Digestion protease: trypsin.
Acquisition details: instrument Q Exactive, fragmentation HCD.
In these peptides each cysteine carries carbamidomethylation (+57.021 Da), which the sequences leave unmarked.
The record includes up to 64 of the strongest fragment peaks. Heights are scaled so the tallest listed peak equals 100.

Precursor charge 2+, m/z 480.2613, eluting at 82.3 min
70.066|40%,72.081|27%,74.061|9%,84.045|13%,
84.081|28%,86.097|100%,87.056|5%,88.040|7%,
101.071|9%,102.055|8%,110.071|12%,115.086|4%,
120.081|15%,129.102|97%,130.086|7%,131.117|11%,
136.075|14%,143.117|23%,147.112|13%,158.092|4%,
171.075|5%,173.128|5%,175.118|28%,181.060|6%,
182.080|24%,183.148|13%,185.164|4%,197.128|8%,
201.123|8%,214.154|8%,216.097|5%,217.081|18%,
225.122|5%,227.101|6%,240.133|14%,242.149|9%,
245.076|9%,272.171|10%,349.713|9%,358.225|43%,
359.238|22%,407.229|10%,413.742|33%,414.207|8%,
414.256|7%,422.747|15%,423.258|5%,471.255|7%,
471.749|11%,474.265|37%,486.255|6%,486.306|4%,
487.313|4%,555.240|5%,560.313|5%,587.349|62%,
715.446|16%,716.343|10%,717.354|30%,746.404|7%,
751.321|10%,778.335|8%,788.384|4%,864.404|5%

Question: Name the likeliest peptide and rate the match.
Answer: DEKLDAIR
Match confidence: 99%

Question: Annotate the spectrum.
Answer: imm. L/I (86.10) | y5 (587.35) | y6++ (358.23) | y4 (474.27) | y7-H2O++ (413.74) | imm. K-NH3 (84.08) | y1 (175.12) | y3 (359.24) | a2 (217.08) | y6 (715.45) | y7++ (422.75) | imm. E-H2O (84.05) | parent-NH3++ (471.75) | b2 (245.08) | y6-NH3++ (349.71) | imm. E (102.06) | a1 (88.04) | parent-H2O++ (471.26) | b4 (486.26) | y1-NH3 (158.09)

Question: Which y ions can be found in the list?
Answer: y1, y3, y4, y5, y6 and y7.